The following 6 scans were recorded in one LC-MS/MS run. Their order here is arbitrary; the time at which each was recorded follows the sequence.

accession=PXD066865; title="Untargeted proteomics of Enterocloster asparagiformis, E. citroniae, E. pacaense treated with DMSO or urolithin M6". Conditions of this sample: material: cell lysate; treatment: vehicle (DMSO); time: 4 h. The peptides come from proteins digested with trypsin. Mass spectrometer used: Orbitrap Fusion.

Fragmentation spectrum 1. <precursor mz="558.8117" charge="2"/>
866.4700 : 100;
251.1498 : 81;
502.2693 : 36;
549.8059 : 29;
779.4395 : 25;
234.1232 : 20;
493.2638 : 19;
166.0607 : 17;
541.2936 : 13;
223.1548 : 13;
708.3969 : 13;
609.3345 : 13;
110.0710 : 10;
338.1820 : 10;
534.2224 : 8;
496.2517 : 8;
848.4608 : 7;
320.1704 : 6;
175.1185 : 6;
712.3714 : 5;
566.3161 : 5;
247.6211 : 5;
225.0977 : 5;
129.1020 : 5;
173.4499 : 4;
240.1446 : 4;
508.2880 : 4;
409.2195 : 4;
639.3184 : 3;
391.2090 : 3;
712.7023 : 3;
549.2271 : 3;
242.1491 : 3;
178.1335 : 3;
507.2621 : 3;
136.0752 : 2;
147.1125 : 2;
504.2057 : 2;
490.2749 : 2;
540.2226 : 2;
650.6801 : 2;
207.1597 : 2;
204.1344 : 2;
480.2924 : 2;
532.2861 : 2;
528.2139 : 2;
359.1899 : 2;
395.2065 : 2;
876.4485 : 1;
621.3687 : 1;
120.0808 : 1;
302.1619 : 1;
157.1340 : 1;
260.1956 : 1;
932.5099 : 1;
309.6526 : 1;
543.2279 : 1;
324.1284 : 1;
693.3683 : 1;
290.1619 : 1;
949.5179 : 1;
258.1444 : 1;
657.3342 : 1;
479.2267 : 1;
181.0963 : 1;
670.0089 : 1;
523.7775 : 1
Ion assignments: 175.1185 -> y1 +R | 496.2517 -> y4 +SYA | 609.3345 -> y5 +I | 779.4395 -> y7 +AV | 866.4700 -> y8 +S | 502.2693 -> y9++ +H | 251.1498 -> b2 +LH | 338.1820 -> b3 +S | 409.2195 -> b4 +A | 508.2880 -> b5 +V | 621.3687 -> b6 +I | 708.3969 -> b7 +S | 479.2267 -> y4-NH3 | 848.4608 -> y8-H2O | 493.2638 -> y9-H2O++ | 320.1704 -> b3-H2O | 391.2090 -> b4-H2O | 490.2749 -> b5-H2O | 223.1548 -> a2 | 480.2924 -> a5 | 549.8059 -> precursor-H2O++ | 225.0977 -> internal HS | 258.1444 -> internal SAV | 110.0710 -> imm H | 136.0752 -> imm Y
Peptide: LHSAVISYAR
Estimated confidence: 0.99
RT: 52.6 min

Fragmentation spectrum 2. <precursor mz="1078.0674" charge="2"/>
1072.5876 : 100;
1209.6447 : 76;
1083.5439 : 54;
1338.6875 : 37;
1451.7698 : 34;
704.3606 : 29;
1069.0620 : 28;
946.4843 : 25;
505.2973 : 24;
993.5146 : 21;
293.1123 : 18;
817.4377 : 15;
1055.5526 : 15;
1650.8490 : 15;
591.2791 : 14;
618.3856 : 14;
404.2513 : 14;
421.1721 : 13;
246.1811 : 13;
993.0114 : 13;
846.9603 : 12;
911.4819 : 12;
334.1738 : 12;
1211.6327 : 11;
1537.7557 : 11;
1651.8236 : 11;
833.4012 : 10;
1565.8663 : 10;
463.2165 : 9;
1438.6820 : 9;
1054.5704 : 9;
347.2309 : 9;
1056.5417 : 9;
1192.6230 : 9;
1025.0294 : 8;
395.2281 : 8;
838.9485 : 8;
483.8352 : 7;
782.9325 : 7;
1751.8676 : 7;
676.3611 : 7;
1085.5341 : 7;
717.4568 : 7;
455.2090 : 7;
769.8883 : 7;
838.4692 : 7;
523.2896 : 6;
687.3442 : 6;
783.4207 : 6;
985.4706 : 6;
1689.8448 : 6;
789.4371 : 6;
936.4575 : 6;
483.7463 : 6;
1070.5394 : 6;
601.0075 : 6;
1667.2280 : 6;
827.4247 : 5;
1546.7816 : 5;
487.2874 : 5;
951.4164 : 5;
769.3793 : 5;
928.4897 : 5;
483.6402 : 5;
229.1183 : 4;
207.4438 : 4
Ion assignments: 246.1811 -> y2 +VK | 347.2309 -> y3 +T | 404.2513 -> y4 +G | 505.2973 -> y5 +T | 618.3856 -> y6 +I | 717.4568 -> y7 +V | 1072.5876 -> y10 +PEE | 1209.6447 -> y11 +H | 1338.6875 -> y12 +E | 1451.7698 -> y13 +L | 782.9325 -> y14++ +L | 846.9603 -> y15++ +Q | 911.4819 -> y16++ +E | 993.0114 -> y17++ +Y | 334.1738 -> b3 +GIY | 463.2165 -> b4 +E | 591.2791 -> b5 +Q | 704.3606 -> b6 +L | 817.4377 -> b7 +L | 946.4843 -> b8 +E | 1083.5439 -> b9 +H | 1438.6820 -> b12 +PEE | 1537.7557 -> b13 +V | 769.3793 -> b13++ | 1650.8490 -> b14 +I | 1751.8676 -> b15 +T | 487.2874 -> y5-H2O | 1054.5704 -> y10-H2O | 1055.5526 -> y10-NH3 | 1192.6230 -> y11-NH3 | 676.3611 -> a6 | 1069.0620 -> precursor-H2O++ | 229.1183 -> internal EV | 293.1123 -> internal YE | 421.1721 -> internal YEQ | 993.5146 -> y17++ iso1
Peptide: GIYEQLLEHPEEVITGTVK
Estimated confidence: 0.99
RT: 126.4 min

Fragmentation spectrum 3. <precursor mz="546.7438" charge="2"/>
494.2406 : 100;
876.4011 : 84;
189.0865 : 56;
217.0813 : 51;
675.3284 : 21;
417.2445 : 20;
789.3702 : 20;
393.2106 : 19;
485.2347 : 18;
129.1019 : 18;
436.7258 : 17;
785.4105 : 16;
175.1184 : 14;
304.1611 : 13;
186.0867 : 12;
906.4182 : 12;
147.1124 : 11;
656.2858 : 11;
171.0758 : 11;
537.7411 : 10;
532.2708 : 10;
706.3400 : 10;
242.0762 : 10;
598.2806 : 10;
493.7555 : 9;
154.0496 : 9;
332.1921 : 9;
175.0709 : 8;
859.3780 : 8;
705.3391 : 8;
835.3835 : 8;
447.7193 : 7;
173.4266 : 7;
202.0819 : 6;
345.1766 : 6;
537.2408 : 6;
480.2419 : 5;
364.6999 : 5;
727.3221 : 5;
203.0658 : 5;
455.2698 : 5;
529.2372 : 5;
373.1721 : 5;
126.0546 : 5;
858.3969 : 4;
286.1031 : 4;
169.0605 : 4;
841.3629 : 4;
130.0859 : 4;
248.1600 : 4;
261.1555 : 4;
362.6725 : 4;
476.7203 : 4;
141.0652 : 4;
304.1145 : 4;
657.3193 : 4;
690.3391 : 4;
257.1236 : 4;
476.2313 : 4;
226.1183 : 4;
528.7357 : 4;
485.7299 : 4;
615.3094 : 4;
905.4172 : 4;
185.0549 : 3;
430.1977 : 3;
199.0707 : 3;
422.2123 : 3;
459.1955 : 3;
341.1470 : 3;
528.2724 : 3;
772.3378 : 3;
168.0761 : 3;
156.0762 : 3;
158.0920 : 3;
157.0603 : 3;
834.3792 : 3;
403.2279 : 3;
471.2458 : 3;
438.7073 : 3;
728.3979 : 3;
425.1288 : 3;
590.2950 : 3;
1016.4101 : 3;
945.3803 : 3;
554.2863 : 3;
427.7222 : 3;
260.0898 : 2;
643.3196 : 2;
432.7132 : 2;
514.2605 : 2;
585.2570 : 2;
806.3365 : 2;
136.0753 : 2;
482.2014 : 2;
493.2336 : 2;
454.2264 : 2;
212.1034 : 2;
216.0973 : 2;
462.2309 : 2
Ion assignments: 175.1184 -> y1 +R | 304.1611 -> y2 +E | 417.2445 -> y3 +I | 675.3284 -> y5 +EE | 789.3702 -> y6 +N | 876.4011 -> y7 +S | 438.7073 -> y7++ | 217.0813 -> b2 +SE | 304.1145 -> b3 +S | 158.0920 -> y1-NH3 | 528.2724 -> y4-H2O | 657.3193 -> y5-H2O | 772.3378 -> y6-NH3 | 858.3969 -> y7-H2O | 859.3780 -> y7-NH3 | 199.0707 -> b2-H2O | 286.1031 -> b3-H2O | 189.0865 -> a2 | 537.7411 -> precursor-H2O++
Peptide: SESNEEIER
Estimated confidence: 0.99
RT: 32.0 min

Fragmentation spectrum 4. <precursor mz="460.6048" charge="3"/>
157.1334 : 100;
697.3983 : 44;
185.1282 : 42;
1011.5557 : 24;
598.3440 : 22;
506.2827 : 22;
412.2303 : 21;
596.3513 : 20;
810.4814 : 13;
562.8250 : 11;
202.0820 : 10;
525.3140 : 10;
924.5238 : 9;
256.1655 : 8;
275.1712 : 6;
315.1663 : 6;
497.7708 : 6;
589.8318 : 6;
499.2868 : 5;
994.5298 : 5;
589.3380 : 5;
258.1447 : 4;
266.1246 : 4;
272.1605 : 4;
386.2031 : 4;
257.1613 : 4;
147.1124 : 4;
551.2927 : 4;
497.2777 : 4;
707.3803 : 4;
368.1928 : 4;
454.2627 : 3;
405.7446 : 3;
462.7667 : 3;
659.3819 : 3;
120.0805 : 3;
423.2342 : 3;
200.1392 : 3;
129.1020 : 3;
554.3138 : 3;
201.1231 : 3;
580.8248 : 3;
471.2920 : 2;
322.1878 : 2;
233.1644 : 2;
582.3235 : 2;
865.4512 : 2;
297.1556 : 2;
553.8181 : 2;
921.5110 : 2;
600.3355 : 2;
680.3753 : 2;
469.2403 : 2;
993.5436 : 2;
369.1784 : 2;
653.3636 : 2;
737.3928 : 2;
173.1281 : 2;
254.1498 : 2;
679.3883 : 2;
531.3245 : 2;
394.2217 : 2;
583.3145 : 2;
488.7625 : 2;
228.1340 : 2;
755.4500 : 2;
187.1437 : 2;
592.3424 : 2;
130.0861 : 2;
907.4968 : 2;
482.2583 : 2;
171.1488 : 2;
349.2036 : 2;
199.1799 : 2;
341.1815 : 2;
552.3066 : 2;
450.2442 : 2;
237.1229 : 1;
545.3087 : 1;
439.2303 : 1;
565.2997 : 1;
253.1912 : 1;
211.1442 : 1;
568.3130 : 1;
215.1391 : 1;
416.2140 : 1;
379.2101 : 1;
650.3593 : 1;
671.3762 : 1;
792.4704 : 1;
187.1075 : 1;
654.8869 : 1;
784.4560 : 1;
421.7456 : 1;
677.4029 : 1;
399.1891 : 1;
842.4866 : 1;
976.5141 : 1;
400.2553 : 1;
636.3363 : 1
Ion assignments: 147.1124 -> y1 +K | 275.1712 -> y2 +Q | 412.2303 -> y3 +H | 525.3140 -> y4 +I | 596.3513 -> y5 +A | 697.3983 -> y6 +T | 349.2036 -> y6++ | 810.4814 -> y7 +L | 405.7446 -> y7++ | 924.5238 -> y8 +N | 462.7667 -> y8++ | 1011.5557 -> y9 +S | 506.2827 -> y9++ | 562.8250 -> y10++ +L | 598.3440 -> y11++ +A | 654.8869 -> y12++ +L | 185.1282 -> b2 +AL | 256.1655 -> b3 +A | 784.4560 -> b8 | 129.1020 -> y1-H2O | 130.0861 -> y1-NH3 | 257.1613 -> y2-H2O | 258.1447 -> y2-NH3 | 394.2217 -> y3-H2O | 679.3883 -> y6-H2O | 680.3753 -> y6-NH3 | 792.4704 -> y7-H2O | 907.4968 -> y8-NH3 | 993.5436 -> y9-H2O | 994.5298 -> y9-NH3 | 497.2777 -> y9-H2O++ | 497.7708 -> y9-NH3++ | 553.8181 -> y10-H2O++ | 554.3138 -> y10-NH3++ | 589.3380 -> y11-H2O++ | 589.8318 -> y11-NH3++ | 157.1334 -> a2 | 173.1281 -> internal LS-CO | 187.1437 -> internal LT-CO | 200.1392 -> internal NL-CO | 201.1231 -> internal LS | 202.0820 -> internal SN | 215.1391 -> internal LT | 228.1340 -> internal NL | 254.1498 -> internal ALS-H2O | 266.1246 -> internal HQ | 272.1605 -> internal ALS | 297.1556 -> internal LSN-H2O | 315.1663 -> internal LSN | 322.1878 -> internal AIH | 379.2101 -> internal IHQ | 386.2031 -> internal ALSN | 416.2140 -> internal SNLT | 423.2342 -> internal TAIH | 450.2442 -> internal AIHQ
Peptide: ALALSNLTAIHQK
Estimated confidence: 0.99
RT: 82.0 min

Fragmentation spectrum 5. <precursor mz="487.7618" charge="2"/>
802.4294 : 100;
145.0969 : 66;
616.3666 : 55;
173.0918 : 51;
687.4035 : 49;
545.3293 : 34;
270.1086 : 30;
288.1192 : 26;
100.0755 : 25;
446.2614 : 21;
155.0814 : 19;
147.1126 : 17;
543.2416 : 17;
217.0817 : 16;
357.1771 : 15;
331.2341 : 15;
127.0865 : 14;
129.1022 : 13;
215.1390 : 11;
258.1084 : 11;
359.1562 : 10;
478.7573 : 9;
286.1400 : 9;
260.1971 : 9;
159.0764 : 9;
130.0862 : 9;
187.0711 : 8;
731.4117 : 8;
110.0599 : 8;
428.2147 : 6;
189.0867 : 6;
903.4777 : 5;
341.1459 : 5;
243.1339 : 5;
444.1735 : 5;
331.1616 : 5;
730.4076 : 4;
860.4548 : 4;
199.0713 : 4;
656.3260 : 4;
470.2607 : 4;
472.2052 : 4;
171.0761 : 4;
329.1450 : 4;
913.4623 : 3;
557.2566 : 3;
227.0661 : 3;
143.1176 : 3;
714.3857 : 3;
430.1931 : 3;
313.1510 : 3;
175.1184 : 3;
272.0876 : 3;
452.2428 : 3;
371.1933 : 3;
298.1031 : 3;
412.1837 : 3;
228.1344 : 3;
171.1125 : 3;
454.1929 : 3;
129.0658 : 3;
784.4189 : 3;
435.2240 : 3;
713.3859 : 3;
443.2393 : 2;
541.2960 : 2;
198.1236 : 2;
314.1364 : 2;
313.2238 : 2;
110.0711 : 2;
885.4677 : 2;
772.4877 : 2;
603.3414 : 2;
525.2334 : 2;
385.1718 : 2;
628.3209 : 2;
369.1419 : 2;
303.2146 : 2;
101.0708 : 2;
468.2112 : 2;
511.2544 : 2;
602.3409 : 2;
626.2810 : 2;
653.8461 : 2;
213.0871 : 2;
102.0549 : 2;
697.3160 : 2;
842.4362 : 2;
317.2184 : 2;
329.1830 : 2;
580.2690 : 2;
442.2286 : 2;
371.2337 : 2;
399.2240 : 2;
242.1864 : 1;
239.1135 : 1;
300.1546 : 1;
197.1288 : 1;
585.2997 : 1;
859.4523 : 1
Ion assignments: 147.1126 -> y1 +K | 260.1971 -> y2 +I | 331.2341 -> y3 +A | 446.2614 -> y4 +D | 545.3293 -> y5 +V | 616.3666 -> y6 +A | 687.4035 -> y7 +A | 802.4294 -> y8 +D | 903.4777 -> y9 +T | 452.2428 -> y9++ | 173.0918 -> b2 +AT | 288.1192 -> b3 +D | 359.1562 -> b4 +A | 430.1931 -> b5 +A | 129.1022 -> y1-H2O | 130.0862 -> y1-NH3 | 242.1864 -> y2-H2O | 313.2238 -> y3-H2O | 784.4189 -> y8-H2O | 885.4677 -> y9-H2O | 443.2393 -> y9-H2O++ | 155.0814 -> b2-H2O | 270.1086 -> b3-H2O | 341.1459 -> b4-H2O | 412.1837 -> b5-H2O | 511.2544 -> b6-H2O | 626.2810 -> b7-H2O | 697.3160 -> b8-H2O | 145.0969 -> a2 | 331.1616 -> a4 | 478.7573 -> precursor-H2O++ | 143.1176 -> internal AV-CO | 159.0764 -> internal DA-CO | 171.1125 -> internal AV | 187.0711 -> internal DA | 189.0867 -> internal TD-CO | 199.0713 -> internal TD-H2O | 217.0817 -> internal TD | 258.1084 -> internal DAA | 286.1400 -> internal AVD | 300.1546 -> internal DAI | 357.1771 -> internal DAAV | 399.2240 -> internal VDAI
Peptide: ATDAAVDAIK
Estimated confidence: 0.99
RT: 51.4 min

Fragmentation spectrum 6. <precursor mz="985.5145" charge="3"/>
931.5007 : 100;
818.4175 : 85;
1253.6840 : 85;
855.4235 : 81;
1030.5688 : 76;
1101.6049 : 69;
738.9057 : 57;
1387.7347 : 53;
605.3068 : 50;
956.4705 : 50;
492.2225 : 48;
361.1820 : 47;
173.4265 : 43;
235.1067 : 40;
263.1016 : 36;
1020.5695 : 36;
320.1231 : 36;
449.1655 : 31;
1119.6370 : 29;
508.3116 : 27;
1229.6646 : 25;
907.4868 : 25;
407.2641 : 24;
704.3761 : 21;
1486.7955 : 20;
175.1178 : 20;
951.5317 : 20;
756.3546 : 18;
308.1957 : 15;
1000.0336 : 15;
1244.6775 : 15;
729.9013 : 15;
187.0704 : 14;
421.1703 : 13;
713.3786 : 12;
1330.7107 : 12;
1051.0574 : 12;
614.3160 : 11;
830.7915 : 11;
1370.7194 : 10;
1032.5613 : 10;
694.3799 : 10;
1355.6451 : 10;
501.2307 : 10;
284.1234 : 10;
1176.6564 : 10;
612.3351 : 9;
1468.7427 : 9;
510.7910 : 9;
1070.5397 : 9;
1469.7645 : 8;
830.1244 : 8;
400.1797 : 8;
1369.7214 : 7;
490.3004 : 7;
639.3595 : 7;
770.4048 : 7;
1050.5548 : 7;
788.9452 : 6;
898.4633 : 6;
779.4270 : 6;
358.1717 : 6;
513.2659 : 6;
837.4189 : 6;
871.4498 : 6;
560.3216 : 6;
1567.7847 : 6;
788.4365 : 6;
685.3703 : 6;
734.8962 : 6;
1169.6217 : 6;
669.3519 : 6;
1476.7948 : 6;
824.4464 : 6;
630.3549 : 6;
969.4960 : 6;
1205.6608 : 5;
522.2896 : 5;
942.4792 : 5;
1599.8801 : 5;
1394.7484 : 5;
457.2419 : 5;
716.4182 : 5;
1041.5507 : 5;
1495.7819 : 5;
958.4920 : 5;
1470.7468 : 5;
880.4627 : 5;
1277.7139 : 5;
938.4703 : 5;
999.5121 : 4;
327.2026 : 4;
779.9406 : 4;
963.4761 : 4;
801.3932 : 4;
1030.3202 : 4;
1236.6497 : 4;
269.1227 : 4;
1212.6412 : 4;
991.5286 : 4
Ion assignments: 175.1178 -> y1 +R | 361.1820 -> y3 +GE | 492.2225 -> y4 +M | 605.3068 -> y5 +I | 704.3761 -> y6 +V | 818.4175 -> y7 +N | 931.5007 -> y8 +L | 1030.5688 -> y9 +V | 1101.6049 -> y10 +A | 1229.6646 -> y11 +Q | 1330.7107 -> y12 +T | 1387.7347 -> y13 +G | 1486.7955 -> y14 +V | 1599.8801 -> y15 +I | 1000.0336 -> y19++ | 1050.5548 -> y20++ +T | 1253.6840 -> y24++ | 263.1016 -> b2 +DF | 320.1231 -> b3 +G | 449.1655 -> b4 +E | 756.3546 -> b7 +PPL | 855.4235 -> b8 +V | 956.4705 -> b9 +T | 1355.6451 -> b13 | 1567.7847 -> b15 +IV | 801.3932 -> y7-NH3 | 1212.6412 -> y11-NH3 | 1369.7214 -> y13-H2O | 685.3703 -> y13-H2O++ | 1469.7645 -> y14-NH3 | 734.8962 -> y14-H2O++ | 991.5286 -> y19-NH3++ | 1041.5507 -> y20-H2O++ | 1244.6775 -> y24-H2O++ | 837.4189 -> b8-H2O | 235.1067 -> a2 | 421.1703 -> a4 | 187.0704 -> internal GE | 284.1234 -> internal GEP | 308.1957 -> internal PPL | 327.2026 -> internal VLN | 358.1717 -> internal GTQA | 400.1797 -> internal PSSQ | 407.2641 -> internal PPLV | 508.3116 -> internal PPLVT | 513.2659 -> internal PSSQI | 612.3351 -> internal PSSQIV | 1051.0574 -> y20++ iso1 | 1370.7194 -> y13-H2O iso1
Peptide: DFGEPPLVTPSSQIVGTQAVLNVIMGER
Estimated confidence: 0.99
RT: 167.1 min